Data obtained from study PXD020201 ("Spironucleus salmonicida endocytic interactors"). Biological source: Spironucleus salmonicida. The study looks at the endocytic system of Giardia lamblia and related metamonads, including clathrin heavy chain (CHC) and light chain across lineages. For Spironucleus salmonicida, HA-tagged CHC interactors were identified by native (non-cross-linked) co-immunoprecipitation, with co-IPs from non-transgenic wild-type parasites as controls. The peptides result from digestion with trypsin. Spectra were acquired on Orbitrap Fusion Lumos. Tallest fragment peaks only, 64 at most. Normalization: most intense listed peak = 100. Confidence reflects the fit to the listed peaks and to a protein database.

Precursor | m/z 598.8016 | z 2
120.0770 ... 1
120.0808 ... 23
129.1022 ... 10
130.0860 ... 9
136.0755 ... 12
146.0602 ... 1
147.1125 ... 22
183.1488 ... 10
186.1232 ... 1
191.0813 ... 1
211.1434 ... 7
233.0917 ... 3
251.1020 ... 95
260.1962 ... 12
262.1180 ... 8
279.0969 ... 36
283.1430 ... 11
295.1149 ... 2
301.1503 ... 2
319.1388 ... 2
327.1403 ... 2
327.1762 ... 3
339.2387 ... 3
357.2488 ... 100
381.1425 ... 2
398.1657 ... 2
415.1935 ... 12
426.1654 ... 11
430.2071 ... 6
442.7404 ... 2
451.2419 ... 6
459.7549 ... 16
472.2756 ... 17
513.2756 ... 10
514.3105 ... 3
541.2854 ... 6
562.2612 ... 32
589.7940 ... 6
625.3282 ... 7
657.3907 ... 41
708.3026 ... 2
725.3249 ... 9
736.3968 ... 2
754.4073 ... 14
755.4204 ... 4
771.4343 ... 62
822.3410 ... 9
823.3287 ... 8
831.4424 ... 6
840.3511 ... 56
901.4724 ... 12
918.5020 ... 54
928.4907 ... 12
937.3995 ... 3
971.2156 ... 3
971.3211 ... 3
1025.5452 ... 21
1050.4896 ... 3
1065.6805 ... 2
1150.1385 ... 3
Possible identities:
  DYFNGKDPLK (0.99)
Calculated monoisotopic mass: 1195.5873 Da; Measured neutral mass: 1195.589 Da; Residues the ladder does not order: G5-K6
Annotated peaks: 120.0808 [immonium F], 129.1022 [y1-H2O], 130.0860 [y1-NH3], 136.0755 [immonium Y], 147.1125 [y1], 183.1488 [internal PL-CO], 186.1232 [internal GK], 211.1434 [internal PL], 251.1020 [a2], 260.1962 [y2], 262.1180 [internal FN], 279.0969 [b2], 301.1503 [internal GKD], 319.1388 [internal FNG], 339.2387 [y3-H2O], 357.2488 [y3], 398.1657 [a3], 415.1935 [internal NGKD], 426.1654 [b3], 451.2419 [y8-NH3(2+)], 459.7549 [y8(2+)], 472.2756 [y4], 541.2854 [y9(2+)], 589.7940 [precursor-H2O(2+)], 657.3907 [y6], 708.3026 [b6-NH3], 725.3249 [b6], 754.4073 [y7-NH3], 771.4343 [y7], 822.3410 [b7-H2O], 823.3287 [b7-NH3], 840.3511 [b7], 901.4724 [y8-NH3], 918.5020 [y8], 937.3995 [b8], 1050.4896 [b9]